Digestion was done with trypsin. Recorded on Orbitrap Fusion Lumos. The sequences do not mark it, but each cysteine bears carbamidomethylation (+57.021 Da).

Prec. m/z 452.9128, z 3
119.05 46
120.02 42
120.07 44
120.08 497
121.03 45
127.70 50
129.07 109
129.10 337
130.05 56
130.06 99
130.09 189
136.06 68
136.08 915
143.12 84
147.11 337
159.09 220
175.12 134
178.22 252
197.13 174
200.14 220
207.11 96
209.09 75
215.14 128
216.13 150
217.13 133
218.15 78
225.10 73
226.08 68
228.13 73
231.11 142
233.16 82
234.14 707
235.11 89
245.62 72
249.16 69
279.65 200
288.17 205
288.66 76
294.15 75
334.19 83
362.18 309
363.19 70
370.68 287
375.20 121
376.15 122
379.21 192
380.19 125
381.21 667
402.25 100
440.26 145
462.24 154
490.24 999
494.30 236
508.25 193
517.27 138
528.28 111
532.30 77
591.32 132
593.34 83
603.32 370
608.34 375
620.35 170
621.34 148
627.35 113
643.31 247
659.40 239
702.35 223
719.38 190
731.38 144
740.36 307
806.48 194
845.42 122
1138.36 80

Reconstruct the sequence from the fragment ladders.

For the precursor at m/z 452.9128 in charge state 3+, the neutral mass is 1355.717 Da.

Series: y; read from: C-terminus; start: water plus a proton (19.018):
y1 147.11: +128.09 = K
y2 234.14: +87.03 = S
y3 381.21: +147.07 = F
y4 494.30: +113.09 = L/I
y5 608.34: +114.04 = N
Last y ion to whole peptide (MH+): 748.38 = unidentified residues

b series, read from the N-terminus, starting from a proton (1.007):
b ion 380.19: +379.18 = unidentified residues
b ion 508.25: +128.06 = Q
b ion 621.34: +113.09 = L/I

b 621.34 plus y 608.34 differs from the neutral mass plus two protons by 128.05 = Q

Partial sequence: <gap 379.18>QLQNLFSK. I and L are not distinguished.

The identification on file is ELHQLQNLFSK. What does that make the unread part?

379.18: ELH, 379.186 by calculation
Calculated mass 1355.720 Da; observed 1355.717 Da.

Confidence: high
Ions assigned: 490.24: b4-18; 234.14: y2; 381.21: y3; 120.08: Imm-F; 608.34: y5; 603.32: b5-18; 129.10: y1-18; 147.11: y1; 362.18: b3-18; 494.30: y4; 200.14: int NL-28; 508.25: b4; 379.21: int LHQ; 719.38: y6-17; 130.09: y1-17; 216.13: y2-18; 621.34: b5; 731.38: b6-18; 591.32: y5-17; 215.14: a2; 380.19: b3; 845.42: b7-18; 375.20: b6^2; 207.11: int FS-28; 235.11: int FS; 593.34: a5; 228.13: int NL; 245.62: b4-18^2